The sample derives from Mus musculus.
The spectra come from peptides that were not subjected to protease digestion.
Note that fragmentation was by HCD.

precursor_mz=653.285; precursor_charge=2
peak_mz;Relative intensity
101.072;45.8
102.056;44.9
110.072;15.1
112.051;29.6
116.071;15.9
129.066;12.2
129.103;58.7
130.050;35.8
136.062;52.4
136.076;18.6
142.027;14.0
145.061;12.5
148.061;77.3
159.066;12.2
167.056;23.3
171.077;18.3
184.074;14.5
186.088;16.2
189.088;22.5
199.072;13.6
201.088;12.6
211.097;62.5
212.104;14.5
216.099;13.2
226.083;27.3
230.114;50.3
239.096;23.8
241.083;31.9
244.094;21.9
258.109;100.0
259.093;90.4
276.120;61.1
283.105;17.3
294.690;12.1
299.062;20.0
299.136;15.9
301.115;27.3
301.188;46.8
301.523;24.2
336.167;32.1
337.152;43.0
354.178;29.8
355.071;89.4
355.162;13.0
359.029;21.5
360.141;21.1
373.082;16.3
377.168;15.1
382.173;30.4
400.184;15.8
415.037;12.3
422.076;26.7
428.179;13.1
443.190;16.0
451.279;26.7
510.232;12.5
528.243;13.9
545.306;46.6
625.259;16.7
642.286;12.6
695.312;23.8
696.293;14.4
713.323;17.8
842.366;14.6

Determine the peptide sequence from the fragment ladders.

The precursor at m/z 653.285, charge 2+, has a neutral mass of 1304.555 Da.

y series | from C-terminus | start H2O + H+ (19.018):
y1 148.061: +129.043 = E
y2 276.120: +128.059 = Q
y3 377.168: +101.048 = T
MH+ minus the last y ion: 928.39 = a gap, left open

Starting from a proton (1.007), the b series reads from the N-terminus:
b2 244.094: +243.087 = a gap that could be D + Q, or E + N, or G + W
b3 301.115: +57.021 = G
b4 400.184: +99.069 = V
b5 528.243: +128.059 = Q
b6 642.286: +114.043 = N
b7 713.323: +71.037 = A
b8 842.366: +129.043 = E

The complement of y 377.168 lies 87.04 from b 842.366: S

That gives (243.087 Da)GVQNAESTQE; these steps do not settle the rest.

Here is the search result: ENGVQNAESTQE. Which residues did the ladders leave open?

Gap 243.087 -> EN (243.086)
Calculated mass 1304.548 Da; observed 1304.555 Da.

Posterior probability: 0.99
Labelled peaks:
mz,ion
101.072,immonium Q
102.056,a1
130.050,y1-H2O
148.061,y1
216.099,a2
226.083,b2-H2O
244.094,b2
258.109,y2-H2O
259.093,y2-NH3
276.120,y2
283.105,b3-H2O
301.115,b3
360.141,y3-NH3
377.168,y3
382.173,b4-H2O
400.184,b4
443.190,int. QNAE
510.232,b5-H2O
528.243,b5
625.259,b6-NH3
642.286,b6
695.312,b7-H2O
696.293,b7-NH3
713.323,b7
842.366,b8